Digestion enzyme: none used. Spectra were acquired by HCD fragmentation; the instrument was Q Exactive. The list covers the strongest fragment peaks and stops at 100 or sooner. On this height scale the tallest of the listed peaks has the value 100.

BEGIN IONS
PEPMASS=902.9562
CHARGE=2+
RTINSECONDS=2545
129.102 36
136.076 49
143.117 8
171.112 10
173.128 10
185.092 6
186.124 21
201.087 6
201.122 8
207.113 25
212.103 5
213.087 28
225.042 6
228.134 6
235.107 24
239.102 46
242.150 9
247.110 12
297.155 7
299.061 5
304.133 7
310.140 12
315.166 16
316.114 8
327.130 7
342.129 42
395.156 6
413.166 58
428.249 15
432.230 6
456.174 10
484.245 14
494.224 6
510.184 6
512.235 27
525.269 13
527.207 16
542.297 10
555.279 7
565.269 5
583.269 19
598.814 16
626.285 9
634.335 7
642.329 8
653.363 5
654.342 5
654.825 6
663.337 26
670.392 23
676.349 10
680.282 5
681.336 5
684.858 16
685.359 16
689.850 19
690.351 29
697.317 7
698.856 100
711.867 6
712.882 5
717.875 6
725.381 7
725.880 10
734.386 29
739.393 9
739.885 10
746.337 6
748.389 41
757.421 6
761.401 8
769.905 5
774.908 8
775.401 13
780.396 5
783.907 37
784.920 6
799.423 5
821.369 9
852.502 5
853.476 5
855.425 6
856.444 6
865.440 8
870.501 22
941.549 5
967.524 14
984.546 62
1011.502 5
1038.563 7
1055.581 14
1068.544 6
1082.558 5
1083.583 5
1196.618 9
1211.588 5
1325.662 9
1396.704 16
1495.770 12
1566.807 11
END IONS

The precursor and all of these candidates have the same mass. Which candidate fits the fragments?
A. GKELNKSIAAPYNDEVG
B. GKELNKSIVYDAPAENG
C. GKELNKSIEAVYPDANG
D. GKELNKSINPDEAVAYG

Candidate D, GKELNKSINPDEAVAYG.

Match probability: 99%
Marked peaks:
* 136.076 = imm(Y)
* 143.117 = internal-AV-CO
* 171.112 = internal-AV
* 173.128 = internal-SI-CO
* 185.092 = internal-PD-CO
* 186.124 = b2
* 201.087 = internal-EA
* 201.122 = internal-SI
* 207.113 = internal-AY-CO
* 212.103 = internal-NP
* 213.087 = internal-PD
* 228.134 = internal-LN
* 235.107 = internal-AY
* 239.102 = y2
* 242.150 = internal-AVA
* 297.155 = b3-H2O
* 310.140 = y3
* 315.166 = b3
* 316.114 = internal-DEA
* 327.130 = internal-NPD
* 342.129 = internal-PDE
* 413.166 = internal-PDEA
* 428.249 = b4
* 456.174 = internal-NPDE
* 512.235 = internal-PDEAV
* 525.269 = b5-NH3
* 542.297 = b5
* 583.269 = internal-PDEAVA
* 598.814 = b11++
* 653.363 = b6-NH3
* 654.825 = b12-NH3++
* 663.337 = b12++
* 670.392 = b6
* 689.850 = b13-H2O++
* 690.351 = b13-NH3++
* 698.856 = b13++
* 739.393 = b14-H2O++
* 739.885 = b14-NH3++
* 748.389 = b14++
* 757.421 = b7
* 774.908 = b15-H2O++
* 775.401 = b15-NH3++
* 783.907 = b15++
* 821.369 = y8
* 853.476 = b8-NH3
* 856.444 = b16-H2O++
* 865.440 = b16++
* 870.501 = b8
* 967.524 = b9-NH3
* 984.546 = b9
* 1196.618 = b11
* 1325.662 = b12
* 1396.704 = b13
* 1495.770 = b14
* 1566.807 = b15